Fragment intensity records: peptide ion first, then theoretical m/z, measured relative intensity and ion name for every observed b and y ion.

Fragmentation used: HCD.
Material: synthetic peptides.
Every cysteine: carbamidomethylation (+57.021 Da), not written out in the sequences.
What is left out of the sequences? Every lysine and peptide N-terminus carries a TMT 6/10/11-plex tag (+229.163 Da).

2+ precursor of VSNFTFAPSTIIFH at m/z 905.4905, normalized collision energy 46
156.077	100	y1
303.145	18	y2
329.239	25	b1
416.271	13	b2
529.313	3	y4
530.314	34	b3
677.382	30	b4
778.430	43	b5
925.498	27	b6
996.535	21	b7
1180.620	1	b9

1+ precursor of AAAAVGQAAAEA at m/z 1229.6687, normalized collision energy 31
301.207	17	b1
372.244	27	b2
443.282	46	b3
514.319	100	b4
613.387	87	b5
670.409	31	b6
716.357	2	y8
798.467	64	b7
869.504	61	b8
940.541	55	b9
1011.578	28	b10
1140.621	31	b11

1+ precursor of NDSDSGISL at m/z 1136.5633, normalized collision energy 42
219.134	4	y2
344.213	50	b1
459.240	100	b2
546.272	20	b3
661.299	90	b4
748.331	28	b5
805.353	32	b6

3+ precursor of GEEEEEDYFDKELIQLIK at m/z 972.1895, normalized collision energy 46
287.192	35	b1
376.276	100	y1
416.234	57	b2
489.360	42	y2
545.277	45	b3
602.444	25	y3
674.319	40	b4
730.502	19	y4
803.362	31	b5
843.586	5	y5
915.428	4	b11++
932.405	15	b6
979.949	14	b12++
1036.491	8	b13++
1047.432	65	b7
1210.495	9	b8
1357.563	4	b9
1472.590	9	b10

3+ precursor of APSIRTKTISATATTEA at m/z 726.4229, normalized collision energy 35
219.098	13	y2
301.207	48	b1
320.145	18	y3
421.193	5	y4
598.376	11	b4
657.419	7	b8++
713.961	8	b9++
757.477	25	b10++
792.995	45	b11++
843.519	100	b12++
879.038	70	b13++
929.562	42	b14++
939.031	8	y16++
980.086	12	b15++

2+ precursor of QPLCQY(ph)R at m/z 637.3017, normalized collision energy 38
175.119	27	y1
358.229	100	b1
418.149	7	y2
455.282	6	b2
458.691	4	y6++
546.207	4	y3
568.366	22	b3
706.238	9	y4
728.396	10	b4
819.322	6	y5
916.375	88	y6